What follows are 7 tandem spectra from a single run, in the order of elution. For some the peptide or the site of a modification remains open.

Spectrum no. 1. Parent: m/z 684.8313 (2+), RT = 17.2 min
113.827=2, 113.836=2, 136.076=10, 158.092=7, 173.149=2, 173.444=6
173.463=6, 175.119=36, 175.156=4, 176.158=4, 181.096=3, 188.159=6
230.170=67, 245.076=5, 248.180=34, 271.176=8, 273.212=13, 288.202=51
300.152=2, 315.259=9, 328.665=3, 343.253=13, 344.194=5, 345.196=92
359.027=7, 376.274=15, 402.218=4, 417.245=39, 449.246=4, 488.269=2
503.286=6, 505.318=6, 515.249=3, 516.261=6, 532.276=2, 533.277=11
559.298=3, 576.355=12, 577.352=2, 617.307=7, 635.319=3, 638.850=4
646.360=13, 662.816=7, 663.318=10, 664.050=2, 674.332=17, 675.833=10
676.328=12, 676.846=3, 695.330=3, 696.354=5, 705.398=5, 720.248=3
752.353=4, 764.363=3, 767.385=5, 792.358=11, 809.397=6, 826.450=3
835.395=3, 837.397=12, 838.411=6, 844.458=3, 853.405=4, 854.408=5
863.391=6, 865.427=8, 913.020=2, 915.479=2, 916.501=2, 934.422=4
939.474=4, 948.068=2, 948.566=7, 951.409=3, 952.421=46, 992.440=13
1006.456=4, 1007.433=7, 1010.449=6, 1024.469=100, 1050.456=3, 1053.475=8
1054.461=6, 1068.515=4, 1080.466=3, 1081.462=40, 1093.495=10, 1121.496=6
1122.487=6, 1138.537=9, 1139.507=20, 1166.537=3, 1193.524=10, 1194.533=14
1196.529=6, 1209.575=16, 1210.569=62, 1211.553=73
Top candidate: [+229.1629]-N[+0.9840]GNTGYDEIR
ID confidence: 99%
Other candidates: none
Modifications: a TMT 6/10/11-plex tag on the N-terminus and deamidation on N1
Calculated monoisotopic mass: 1367.6520 Da
Neutral mass: 1367.648 Da
Fragment matches: 175.119 = y1; 288.202 = y2; 417.245 = y3; 532.276 = y4; 695.330 = y5; 752.353 = y6; 853.405 = y7; 1024.469 = y9; 345.196 = b1; 402.218 = b2; 516.261 = b3; 617.307 = b4; 674.332 = b5; 837.397 = b6; 952.421 = b7; 1081.462 = b8; 158.092 = y1-NH3; 271.176 = y2-NH3; 515.249 = y4-NH3; 835.395 = y7-H2O; 1006.456 = y9-H2O; 1007.433 = y9-NH3; 488.269 = a3; 809.397 = a6; 675.833 = parent-H2O++; 245.076 = internal DE; 136.076 = imm Y; 230.170 = cleaved tag

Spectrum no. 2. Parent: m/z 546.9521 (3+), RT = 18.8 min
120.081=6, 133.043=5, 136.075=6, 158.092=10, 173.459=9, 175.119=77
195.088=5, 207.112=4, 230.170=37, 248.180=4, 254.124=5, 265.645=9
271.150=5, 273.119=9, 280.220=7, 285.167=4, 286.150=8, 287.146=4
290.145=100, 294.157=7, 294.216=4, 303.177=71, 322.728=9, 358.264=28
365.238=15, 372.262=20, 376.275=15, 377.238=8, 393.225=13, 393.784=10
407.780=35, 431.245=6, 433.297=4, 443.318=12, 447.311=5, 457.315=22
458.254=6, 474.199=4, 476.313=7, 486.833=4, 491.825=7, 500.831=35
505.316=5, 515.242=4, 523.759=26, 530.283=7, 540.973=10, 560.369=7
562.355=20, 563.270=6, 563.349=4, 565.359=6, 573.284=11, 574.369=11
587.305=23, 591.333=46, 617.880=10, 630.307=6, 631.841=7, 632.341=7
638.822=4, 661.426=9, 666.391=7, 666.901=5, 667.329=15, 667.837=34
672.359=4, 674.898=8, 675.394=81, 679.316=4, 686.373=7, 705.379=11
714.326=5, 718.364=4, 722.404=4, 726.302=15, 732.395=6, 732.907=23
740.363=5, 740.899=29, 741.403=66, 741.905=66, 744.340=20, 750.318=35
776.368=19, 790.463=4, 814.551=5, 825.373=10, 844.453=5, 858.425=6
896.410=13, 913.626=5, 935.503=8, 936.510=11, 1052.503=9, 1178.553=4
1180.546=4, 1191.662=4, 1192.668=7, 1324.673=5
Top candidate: [+229.1629]-FVDNRPFNDQR as its M+2 isotope
ID confidence: 99%
Other candidates: none
Modifications: a TMT 6/10/11-plex tag on the N-terminus
Calculated monoisotopic mass: 1635.8320 Da
Neutral mass: 1637.834 Da (M+2 peak)
Fragment matches: 175.119 = y1; 303.177 = y2; 679.316 = y5; 776.368 = y6; 523.759 = y8++; 377.238 = b1; 591.333 = b3; 705.379 = b4; 431.245 = b5++; 667.837 = b9++; 158.092 = y1-NH3; 285.167 = y2-H2O; 286.150 = y2-NH3; 515.242 = y8-NH3++; 844.453 = b5-NH3; 474.199 = internal PFND; 120.081 = imm F; 230.170 = cleaved tag

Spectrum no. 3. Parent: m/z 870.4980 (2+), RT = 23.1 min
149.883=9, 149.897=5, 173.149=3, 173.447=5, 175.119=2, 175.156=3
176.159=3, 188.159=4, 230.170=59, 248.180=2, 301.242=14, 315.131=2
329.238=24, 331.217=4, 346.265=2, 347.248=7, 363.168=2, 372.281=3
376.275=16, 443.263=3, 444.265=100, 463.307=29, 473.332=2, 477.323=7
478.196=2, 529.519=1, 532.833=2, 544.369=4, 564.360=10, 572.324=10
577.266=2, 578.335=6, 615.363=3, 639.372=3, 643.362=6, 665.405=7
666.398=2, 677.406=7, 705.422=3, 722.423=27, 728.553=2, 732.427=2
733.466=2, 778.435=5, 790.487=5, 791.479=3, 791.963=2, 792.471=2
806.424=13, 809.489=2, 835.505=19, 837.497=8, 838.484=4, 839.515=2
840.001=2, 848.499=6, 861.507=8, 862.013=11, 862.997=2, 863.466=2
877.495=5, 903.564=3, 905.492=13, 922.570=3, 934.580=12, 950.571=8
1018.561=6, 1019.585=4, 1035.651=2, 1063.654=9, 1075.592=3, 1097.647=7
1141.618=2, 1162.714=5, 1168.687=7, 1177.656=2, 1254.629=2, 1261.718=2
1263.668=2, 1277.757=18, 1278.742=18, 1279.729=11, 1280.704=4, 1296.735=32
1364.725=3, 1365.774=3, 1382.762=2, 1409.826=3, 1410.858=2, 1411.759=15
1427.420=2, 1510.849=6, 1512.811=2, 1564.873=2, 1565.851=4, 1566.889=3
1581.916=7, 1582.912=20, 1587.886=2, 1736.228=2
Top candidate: [+229.1629]-VN[+0.9840]QAYVIGTSTK[+229.1629]
ID confidence: 99%
Other candidates: none
Modifications: a TMT 6/10/11-plex tag on the N-terminus, deamidation on N2 and a TMT 6/10/11-plex tag on K12
Calculated monoisotopic mass: 1738.9871 Da
Neutral mass: 1738.981 Da
Fragment matches: 376.275 = y1; 477.323 = y2; 564.360 = y3; 665.405 = y4; 722.423 = y5; 835.505 = y6; 934.580 = y7; 1097.647 = y8; 1168.687 = y9; 1296.735 = y10; 1411.759 = y11; 329.238 = b1; 444.265 = b2; 572.324 = b3; 643.362 = b4; 806.424 = b5; 905.492 = b6; 1075.592 = b8; 1263.668 = b10; 1364.725 = b11; 301.242 = a1; 615.363 = a4; 778.435 = a5; 877.495 = a6; 315.131 = internal N[+0.9840]QA; 363.168 = internal QAY; 478.196 = internal N[+0.9840]QAY; 230.170 = cleaved tag

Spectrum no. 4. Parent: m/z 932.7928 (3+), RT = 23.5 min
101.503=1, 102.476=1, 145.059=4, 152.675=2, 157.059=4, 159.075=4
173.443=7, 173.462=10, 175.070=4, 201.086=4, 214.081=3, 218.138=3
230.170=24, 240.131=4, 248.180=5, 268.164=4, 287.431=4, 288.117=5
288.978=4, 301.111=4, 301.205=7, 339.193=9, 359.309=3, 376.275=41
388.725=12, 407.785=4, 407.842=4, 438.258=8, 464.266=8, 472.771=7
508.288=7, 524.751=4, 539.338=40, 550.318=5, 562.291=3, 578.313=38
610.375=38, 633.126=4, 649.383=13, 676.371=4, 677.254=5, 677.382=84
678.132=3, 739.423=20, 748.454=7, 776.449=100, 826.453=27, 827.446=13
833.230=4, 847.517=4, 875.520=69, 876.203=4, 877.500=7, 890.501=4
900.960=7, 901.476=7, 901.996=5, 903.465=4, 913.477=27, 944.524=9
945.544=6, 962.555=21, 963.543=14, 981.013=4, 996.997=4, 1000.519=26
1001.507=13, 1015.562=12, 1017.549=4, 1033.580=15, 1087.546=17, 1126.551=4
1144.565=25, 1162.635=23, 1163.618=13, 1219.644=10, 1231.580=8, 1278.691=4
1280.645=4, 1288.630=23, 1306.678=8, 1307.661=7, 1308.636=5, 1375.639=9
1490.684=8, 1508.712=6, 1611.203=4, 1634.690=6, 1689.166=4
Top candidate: [+229.1629]-AYNVVVSAEGSN[+0.9840]SGSGSSSSEAYK[+229.1629]
ID confidence: 65%
Other candidates: [+229.1629]-AYNVVVSAEGSNSGSGSSSSEAYK[+229.1629] as its M+1 isotope, probability 25%
Neutral mass: 2795.357 Da
Fragment matches under the best match: 376.275 = y1; 539.338 = y2; 610.375 = y3; 739.423 = y4; 826.453 = y5; 913.477 = y6; 1000.519 = y7; 1087.546 = y8; 1144.565 = y9; 1231.580 = y10; 1288.630 = y11; 1375.639 = y12; 1490.684 = y13; 301.205 = b1; 464.266 = b2; 578.313 = b3; 677.382 = b4; 776.449 = b5; 875.520 = b6; 962.555 = b7; 1033.580 = b8; 1162.635 = b9; 1219.644 = b10; 1306.678 = b11; 1126.551 = y9-H2O; 944.524 = b7-H2O; 1015.562 = b8-H2O; 550.318 = a3; 649.383 = a4; 748.454 = a5; 847.517 = a6; 1278.691 = a11; 145.059 = internal GS; 157.059 = internal SS-H2O; 159.075 = internal SA; 175.070 = internal SS; 201.086 = internal AE; 288.117 = internal SAE; 230.170 = cleaved tag

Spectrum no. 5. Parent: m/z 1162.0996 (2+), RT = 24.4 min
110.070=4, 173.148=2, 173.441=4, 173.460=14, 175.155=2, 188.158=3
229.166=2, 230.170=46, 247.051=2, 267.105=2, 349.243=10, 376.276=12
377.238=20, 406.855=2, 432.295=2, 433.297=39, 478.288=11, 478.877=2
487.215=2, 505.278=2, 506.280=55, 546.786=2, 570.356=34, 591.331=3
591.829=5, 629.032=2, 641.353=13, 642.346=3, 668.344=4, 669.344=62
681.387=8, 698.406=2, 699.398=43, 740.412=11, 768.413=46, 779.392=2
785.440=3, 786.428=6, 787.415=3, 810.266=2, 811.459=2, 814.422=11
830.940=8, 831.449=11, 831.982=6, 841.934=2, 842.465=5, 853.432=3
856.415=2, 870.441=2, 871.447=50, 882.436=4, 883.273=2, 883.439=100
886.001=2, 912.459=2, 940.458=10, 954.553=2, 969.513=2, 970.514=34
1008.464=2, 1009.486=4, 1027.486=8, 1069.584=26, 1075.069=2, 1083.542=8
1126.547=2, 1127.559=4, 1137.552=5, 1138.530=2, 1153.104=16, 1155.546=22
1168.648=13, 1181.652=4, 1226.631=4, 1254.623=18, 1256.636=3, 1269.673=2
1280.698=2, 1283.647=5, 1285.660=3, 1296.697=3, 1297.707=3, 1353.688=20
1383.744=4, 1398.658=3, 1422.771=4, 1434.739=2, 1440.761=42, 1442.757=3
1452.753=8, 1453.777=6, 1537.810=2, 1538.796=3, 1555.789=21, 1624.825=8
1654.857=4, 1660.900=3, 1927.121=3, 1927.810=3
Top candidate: [+229.1629]-FEYVN[+0.9840]GSQVVVGDEHGK[+229.1629]
ID confidence: 99%
Other candidates: none
Modifications: a TMT 6/10/11-plex tag on the N-terminus, deamidation on N5 and a TMT 6/10/11-plex tag on K17
Calculated monoisotopic mass: 2322.1898 Da
Neutral mass: 2322.185 Da
Fragment matches: 376.276 = y1; 433.297 = y2; 570.356 = y3; 699.398 = y4; 814.422 = y5; 871.447 = y6; 970.514 = y7; 1069.584 = y8; 1168.648 = y9; 1383.744 = y11; 1440.761 = y12; 1555.789 = y13; 1654.857 = y14; 377.238 = b1; 506.280 = b2; 669.344 = b3; 768.413 = b4; 883.439 = b5; 940.458 = b6; 1027.486 = b7; 1155.546 = b8; 1254.623 = b9; 1353.688 = b10; 1452.753 = b11; 681.387 = y4-H2O; 853.432 = y6-H2O; 1009.486 = b7-H2O; 1138.530 = b8-NH3; 1434.739 = b11-H2O; 349.243 = a1; 478.288 = a2; 641.353 = a3; 740.412 = a4; 912.459 = a6; 1127.559 = a8; 1226.631 = a9; 1153.104 = parent-H2O++; 110.070 = imm H; 230.170 = cleaved tag

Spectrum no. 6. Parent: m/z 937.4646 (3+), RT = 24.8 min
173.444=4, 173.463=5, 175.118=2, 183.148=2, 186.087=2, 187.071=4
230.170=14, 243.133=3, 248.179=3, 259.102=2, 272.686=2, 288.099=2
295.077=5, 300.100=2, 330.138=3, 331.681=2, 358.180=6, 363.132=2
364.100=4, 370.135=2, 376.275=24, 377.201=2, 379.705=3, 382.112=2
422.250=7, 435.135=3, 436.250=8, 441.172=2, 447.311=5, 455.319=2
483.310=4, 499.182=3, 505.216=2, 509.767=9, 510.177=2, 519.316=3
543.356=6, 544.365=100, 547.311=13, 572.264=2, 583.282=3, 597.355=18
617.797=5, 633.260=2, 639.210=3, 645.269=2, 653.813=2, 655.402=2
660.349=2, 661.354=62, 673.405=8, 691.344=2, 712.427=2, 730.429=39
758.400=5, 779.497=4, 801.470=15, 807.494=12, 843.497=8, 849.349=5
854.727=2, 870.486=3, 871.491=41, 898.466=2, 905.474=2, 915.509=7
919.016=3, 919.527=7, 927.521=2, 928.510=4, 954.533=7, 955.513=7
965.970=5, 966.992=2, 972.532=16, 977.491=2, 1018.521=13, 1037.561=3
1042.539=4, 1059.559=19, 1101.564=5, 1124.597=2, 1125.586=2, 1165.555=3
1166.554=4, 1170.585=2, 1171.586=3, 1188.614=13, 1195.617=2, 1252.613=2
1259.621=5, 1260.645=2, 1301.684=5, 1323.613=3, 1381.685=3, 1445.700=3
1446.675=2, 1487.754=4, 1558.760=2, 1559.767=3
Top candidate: [+229.1629]-M[+15.9949]GINPIMM[+31.9898]SAGELESGNAGEPAK[+229.1629]
ID confidence: 55%
Other candidates: [+229.1629]-M[+15.9949]GINPIM[+31.9898]MSAGELESGNAGEPAK[+229.1629], probability 35%
Neutral mass: 2809.372 Da
Fragment matches under the best match: 376.275 = y1; 447.311 = y2; 544.365 = y3; 272.686 = y3++; 673.405 = y4; 730.429 = y5; 801.470 = y6; 915.509 = y7; 972.532 = y8; 1059.559 = y9; 1188.614 = y10; 1301.684 = y11; 1487.754 = y13; 377.201 = b1; 547.311 = b3; 661.354 = b4; 758.400 = b5; 871.491 = b6; 1165.555 = b8; 1323.613 = b10; 655.402 = y4-H2O; 712.427 = y5-H2O; 954.533 = y8-H2O; 955.513 = y8-NH3; 1042.539 = y9-NH3; 1170.585 = y10-H2O; 1171.586 = y10-NH3; 483.310 = b3-CH4SO; 597.355 = b4-CH4SO; 807.494 = b6-CH4SO; 1101.564 = b8-CH4SO; 1445.700 = b12-CH4SO; 519.316 = a3; 843.497 = a6; 186.087 = internal NA; 187.071 = internal GE; 243.133 = internal EL; 259.102 = internal SGN; 295.077 = internal MM[+31.9898]; 330.138 = internal SGNA; 364.100 = internal MM[+31.9898]S-H2O; 382.112 = internal MM[+31.9898]S; 505.216 = internal PIMM[+31.9898]; 230.170 = cleaved tag; 1166.554 = b8 13C

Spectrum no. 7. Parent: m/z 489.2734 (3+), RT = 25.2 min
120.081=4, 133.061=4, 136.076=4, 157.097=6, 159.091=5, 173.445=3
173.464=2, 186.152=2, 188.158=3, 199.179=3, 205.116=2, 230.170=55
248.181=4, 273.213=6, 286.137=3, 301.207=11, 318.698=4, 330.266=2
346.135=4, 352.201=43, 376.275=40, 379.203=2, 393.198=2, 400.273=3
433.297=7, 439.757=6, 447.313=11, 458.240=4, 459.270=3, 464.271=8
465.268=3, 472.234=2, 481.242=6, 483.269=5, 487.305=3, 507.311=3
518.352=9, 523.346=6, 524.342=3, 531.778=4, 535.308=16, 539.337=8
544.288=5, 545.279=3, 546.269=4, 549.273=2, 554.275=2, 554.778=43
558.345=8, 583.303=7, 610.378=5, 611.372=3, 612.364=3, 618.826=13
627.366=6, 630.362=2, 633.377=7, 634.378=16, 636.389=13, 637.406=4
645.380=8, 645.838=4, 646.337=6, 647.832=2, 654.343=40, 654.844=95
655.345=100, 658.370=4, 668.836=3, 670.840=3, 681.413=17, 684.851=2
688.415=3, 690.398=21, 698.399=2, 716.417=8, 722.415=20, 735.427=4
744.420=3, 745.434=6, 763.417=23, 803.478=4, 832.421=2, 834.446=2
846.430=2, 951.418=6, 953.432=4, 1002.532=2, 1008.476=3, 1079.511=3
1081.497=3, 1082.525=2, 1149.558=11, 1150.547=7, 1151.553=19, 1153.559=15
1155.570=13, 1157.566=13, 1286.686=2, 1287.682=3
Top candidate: [+229.1629]-AYAVEASFK[+229.1629] with a sodium ion in place of a proton (+21.982 Da) (unlocalised)
ID confidence: 90%
Other candidates: none
Neutral mass: 1464.798 Da
Fragment matches: 376.275 = y1; 523.346 = y2; 610.378 = y3; 681.413 = y4; 832.421 = y5; 1002.532 = y7; 583.303 = y8++; 301.207 = b1; 464.271 = b2; 535.308 = b3; 634.378 = b4; 273.213 = a1; 507.311 = a3; 483.269 = parent-H2O+++; 120.081 = imm F; 136.076 = imm Y; 230.170 = cleaved tag

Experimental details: Sample organism: Arabidopsis thaliana. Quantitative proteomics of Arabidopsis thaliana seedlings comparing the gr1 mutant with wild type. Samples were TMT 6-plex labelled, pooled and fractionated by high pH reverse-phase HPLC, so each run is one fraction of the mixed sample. Sample conditions: material: seedling. Proteins were subjected to digestion with trypsin. The instrument was Q Exactive, and the fragmentation method was HCD.